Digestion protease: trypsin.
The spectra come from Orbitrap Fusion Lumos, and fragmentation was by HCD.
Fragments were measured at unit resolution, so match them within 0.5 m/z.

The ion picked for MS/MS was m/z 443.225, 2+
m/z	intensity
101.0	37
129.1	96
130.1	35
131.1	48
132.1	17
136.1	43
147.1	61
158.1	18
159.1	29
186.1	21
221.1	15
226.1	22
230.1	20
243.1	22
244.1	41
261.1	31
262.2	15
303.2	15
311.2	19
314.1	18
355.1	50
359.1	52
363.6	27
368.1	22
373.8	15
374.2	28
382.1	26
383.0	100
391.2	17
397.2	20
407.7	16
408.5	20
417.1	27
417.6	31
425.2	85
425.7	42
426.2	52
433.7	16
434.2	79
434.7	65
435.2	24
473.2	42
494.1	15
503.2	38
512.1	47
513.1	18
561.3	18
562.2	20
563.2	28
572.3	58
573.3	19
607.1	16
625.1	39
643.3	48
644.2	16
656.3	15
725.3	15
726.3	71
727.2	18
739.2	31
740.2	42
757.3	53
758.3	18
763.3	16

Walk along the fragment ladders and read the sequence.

Precursor m/z 443.225 at 2+ works out to 884.435 Da neutral mass.

y ladder from the C-terminus, baseline water + proton = 19.018:
y1 147.1: +128.1 = K/Q
y2 262.2: +115.1 = D
y3 359.1: +96.9 = P
y4 473.2: +114.1 = N
y5 572.3: +99.1 = V
y6 643.3: +71.0 = A
y7 757.3: +114.0 = N
Last y -> MH+ (whole peptide): 128.1 = possibly K/Q, or A + G (order not shown)

With a proton (1.007) as the starting point, the b ladder from the N-terminus reads:
b ion 243.1: +242.1 = possibly E + L/I, or K/Q + N (order not shown)
b ion 314.1: +71.0 = A
b ion 739.2: +425.1 = a stretch that the mass alone does not identify
Spacing between the final b ion and MH+ minus water: 128.2 = K/Q

The steps fix {128.1}NAVNPD(K/Q), where a mass stands for residues that they leave open.

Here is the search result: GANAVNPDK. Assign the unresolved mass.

Gap 128.1 -> GA (128.059)
Calculated mass 884.435 Da; observed 884.435 Da.

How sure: near certain
Identified fragments: b2 or y1-H2O at 129.1, precursor-H2O^2 at 434.2, y1 at 147.1, y5 at 572.3, y7 at 757.3, y3 at 359.1, y6 at 643.3, y4 at 473.2, a2 at 101.0, b8 at 739.2, b3-NH3 at 226.1, b3 at 243.1, y5 13C at 573.3, y7 13C at 758.3, b4 at 314.1, y6 13C at 644.2, y2 at 262.2